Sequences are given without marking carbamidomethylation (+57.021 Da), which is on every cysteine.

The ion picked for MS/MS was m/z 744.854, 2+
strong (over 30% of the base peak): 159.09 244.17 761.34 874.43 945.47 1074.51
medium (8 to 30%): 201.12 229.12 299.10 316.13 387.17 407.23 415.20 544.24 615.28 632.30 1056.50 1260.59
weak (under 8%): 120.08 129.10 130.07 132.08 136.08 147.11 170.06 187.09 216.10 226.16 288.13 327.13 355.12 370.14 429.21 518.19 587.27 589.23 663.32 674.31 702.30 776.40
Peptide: DLWEAIEN[Ammonia-loss]GAYPK
Reliability: 0.70
Also possible: none
Precursor neutral mass: 1487.693 Da
Assigned peaks:
129.10  y1-18
136.08  imm Y
147.11  y1
159.09  imm W
201.12  a2
226.16  y2-18
229.12  b2
244.17  y2
288.13  WE-28 internal
316.13  WE internal
355.12  EN[Ammonia-loss]GA internal
387.17  WEA internal
407.23  y3
415.20  b3
429.21  y8-17^2
544.24  b4
615.28  b5
632.30  y6
761.34  y7
874.43  y8
945.47  y9
1056.50  y10-18
1074.51  y10
1260.59  y11

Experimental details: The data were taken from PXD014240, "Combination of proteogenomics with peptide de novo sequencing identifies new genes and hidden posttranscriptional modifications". This sample is of Sordaria macrospora origin. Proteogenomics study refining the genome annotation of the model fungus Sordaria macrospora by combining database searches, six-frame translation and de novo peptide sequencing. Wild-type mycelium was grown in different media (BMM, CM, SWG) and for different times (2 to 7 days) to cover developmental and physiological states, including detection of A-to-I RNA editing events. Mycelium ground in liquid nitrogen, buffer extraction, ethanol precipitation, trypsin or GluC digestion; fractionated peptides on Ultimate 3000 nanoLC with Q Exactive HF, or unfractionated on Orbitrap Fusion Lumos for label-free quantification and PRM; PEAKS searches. Sample details: strain: R19027 (wild type); genotype: wild type; genome: PRJNA391581; material: mycelium; time: 7 days; medium: BMM liquid medium; method: trypsin digestion, pH 8. Proteolysis: trypsin.